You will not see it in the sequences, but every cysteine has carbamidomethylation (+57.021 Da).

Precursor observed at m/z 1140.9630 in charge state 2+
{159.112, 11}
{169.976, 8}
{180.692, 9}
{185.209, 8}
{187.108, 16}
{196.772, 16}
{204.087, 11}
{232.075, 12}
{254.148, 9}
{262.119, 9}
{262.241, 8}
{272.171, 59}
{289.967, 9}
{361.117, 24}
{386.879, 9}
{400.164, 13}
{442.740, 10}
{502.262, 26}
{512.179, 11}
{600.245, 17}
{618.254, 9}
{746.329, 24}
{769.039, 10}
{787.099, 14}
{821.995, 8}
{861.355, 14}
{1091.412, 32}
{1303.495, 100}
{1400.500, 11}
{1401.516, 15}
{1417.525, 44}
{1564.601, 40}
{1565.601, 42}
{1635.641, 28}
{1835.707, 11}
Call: VSVCAEAFNPDDDDEDTEPR - secure, 99%
Chemical formula: C92H137N25O41S
Monoisotopic mass: 2279.9125 Da
Error: -0.4 ppm
Explained intensity: 72%
Bond coverage: 11 of 19
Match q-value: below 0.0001
Assignments:
mz,ion
159.11,a2
187.11,b2
232.08,internal CA
262.12,internal FN
272.17,y2
361.12,internal CAE
502.26,y4
746.33,y6
861.36,y7
1091.41,y9
1303.50,y11
1400.50,y12-17
1417.53,y12
1564.60,y13
1565.60,y13+i
1635.64,y14
1835.71,y16

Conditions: Source species: Dicentrarchus labrax. Sample conditions: material: liver; time: 85 days of feeding. Proteolysis was carried out with trypsin. Source instrument: Q Exactive.